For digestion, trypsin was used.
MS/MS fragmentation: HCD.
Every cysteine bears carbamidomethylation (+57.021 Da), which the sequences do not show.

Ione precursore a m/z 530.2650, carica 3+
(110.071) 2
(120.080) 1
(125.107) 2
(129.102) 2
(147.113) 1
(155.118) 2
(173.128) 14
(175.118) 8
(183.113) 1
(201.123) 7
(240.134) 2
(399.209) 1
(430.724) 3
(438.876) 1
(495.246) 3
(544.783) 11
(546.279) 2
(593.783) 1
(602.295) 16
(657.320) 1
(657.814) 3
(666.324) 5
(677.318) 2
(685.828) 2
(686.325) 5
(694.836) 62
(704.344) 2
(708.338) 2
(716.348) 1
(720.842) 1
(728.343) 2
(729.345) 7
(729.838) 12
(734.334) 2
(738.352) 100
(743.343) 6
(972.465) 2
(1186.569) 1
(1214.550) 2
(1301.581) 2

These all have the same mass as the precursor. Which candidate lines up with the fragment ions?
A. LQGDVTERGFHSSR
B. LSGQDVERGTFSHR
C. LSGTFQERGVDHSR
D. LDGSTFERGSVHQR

Answer: B
Number of matched b and y ions: 3 for A, 13 for B, 6 for C and 2 for D.

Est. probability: 99%
Identified fragments: 110.071 immonium H | 120.080 immonium F | 173.128 a2 | 175.118 y1 | 183.113 b2-H2O | 201.123 b2 | 240.134 b3-H2O | 399.209 y3 | 430.724 y7²⁺ | 495.246 y8²⁺ | 544.783 y9²⁺ | 546.279 y4 | 593.783 y10-NH3²⁺ | 602.295 y10²⁺ | 657.320 y11-H2O²⁺ | 657.814 y11-NH3²⁺ | 666.324 y11²⁺ | 685.828 y12-H2O²⁺ | 694.836 y12²⁺ | 704.344 y6 | 729.345 b7 | 729.838 y13-NH3²⁺ | 738.352 y13²⁺ | 972.465 y8-NH3